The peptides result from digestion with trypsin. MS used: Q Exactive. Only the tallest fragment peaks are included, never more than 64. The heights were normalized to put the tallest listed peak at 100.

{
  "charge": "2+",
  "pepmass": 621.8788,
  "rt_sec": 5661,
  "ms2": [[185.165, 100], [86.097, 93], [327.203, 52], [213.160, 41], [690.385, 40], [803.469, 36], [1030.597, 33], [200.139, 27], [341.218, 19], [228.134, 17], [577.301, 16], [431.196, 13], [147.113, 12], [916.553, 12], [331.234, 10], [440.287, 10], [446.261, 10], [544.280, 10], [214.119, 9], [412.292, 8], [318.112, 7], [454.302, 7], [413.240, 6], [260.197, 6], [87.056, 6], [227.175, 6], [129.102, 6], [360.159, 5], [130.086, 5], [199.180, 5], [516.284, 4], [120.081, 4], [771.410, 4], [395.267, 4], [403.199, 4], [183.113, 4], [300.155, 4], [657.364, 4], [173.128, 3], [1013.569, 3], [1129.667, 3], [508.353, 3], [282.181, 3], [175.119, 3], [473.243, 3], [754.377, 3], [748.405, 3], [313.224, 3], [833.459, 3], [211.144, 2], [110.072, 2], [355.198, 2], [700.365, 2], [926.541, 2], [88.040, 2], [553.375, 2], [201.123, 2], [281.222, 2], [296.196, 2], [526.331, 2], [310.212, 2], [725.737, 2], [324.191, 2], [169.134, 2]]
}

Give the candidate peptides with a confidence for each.
LVNLILMDAIK (prob. 99%)

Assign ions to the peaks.
185.165 a2, 86.097 L/I immonium, 327.203 b3, 213.160 b2, 690.385 y6, 803.469 y7, 1030.597 y9, 200.139 NL-CO internal, 341.218 NLI internal, 228.134 NL internal, 577.301 y5, 431.196 LMDA internal, 147.113 y1, 916.553 y8, 331.234 y3, 440.287 b4, 446.261 y4, 214.119 VN internal, 412.292 a4, 318.112 MDA internal, 454.302 NLIL internal, 260.197 y2, 87.056 N immonium, 227.175 LI internal, 129.102 y1-H2O, 360.159 LMD internal, 130.086 y1-NH3, 199.180 LI-CO internal, 300.155 DAI internal, 1013.569 y9-NH3, 1129.667 y10, 473.243 ILMD internal, 313.224 y3-H2O, 88.040 D immonium, 553.375 b5

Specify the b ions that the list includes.
b2, b3, b4 and b5.